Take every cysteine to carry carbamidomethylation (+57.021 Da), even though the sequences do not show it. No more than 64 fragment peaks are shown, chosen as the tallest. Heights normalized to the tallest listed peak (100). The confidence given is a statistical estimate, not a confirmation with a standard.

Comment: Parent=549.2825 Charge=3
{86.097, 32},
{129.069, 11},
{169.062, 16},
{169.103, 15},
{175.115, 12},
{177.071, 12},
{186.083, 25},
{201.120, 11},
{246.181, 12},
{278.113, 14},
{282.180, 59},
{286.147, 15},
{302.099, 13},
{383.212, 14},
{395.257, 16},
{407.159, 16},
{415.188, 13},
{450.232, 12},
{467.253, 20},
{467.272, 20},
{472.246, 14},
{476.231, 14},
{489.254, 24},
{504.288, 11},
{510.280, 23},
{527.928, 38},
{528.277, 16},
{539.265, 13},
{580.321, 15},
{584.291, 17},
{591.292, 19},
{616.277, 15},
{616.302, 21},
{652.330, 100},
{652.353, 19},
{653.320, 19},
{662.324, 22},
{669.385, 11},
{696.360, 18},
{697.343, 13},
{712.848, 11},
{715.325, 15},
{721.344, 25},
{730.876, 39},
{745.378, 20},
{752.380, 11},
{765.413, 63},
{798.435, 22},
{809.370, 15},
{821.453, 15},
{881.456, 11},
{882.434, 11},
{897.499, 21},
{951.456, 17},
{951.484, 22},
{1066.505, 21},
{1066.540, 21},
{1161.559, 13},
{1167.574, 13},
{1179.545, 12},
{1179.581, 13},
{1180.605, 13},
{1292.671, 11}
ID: GQPAIIDGELYNEVK (99%)
Chemical formula: C73H116N18O25 | Mass error: -6.2 ppm | Bond coverage: 9 of 14 | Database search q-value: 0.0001 | Protein match: Nuclear migration protein nudC (NUDC, Q9Y266) | Residues: 213-227 | Measured neutral mass: 1644.826 Da
Peak assignments:
ion	m/z
y2	246.181
y5	652.330
y6	765.413
y6(2+)	383.212
y8	951.484
y9	1066.505
y10	1179.581
y11	1292.671
y13(2+)	730.876
b5	467.253
b8	752.380
y4-NH3	472.246
y10-H2O	1161.559
b2-NH3	169.062
b5-NH3	450.232
internal PAI	282.180
internal DGE	302.099
Imm-L/I	86.097

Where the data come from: The sample is from Homo sapiens. Sample details: strain: 201B7 induced pluripotent stem cell line (passage 32); material: cell lysate tryptic digest. Cleavage enzyme: trypsin. The instrument used was TripleTOF 5600.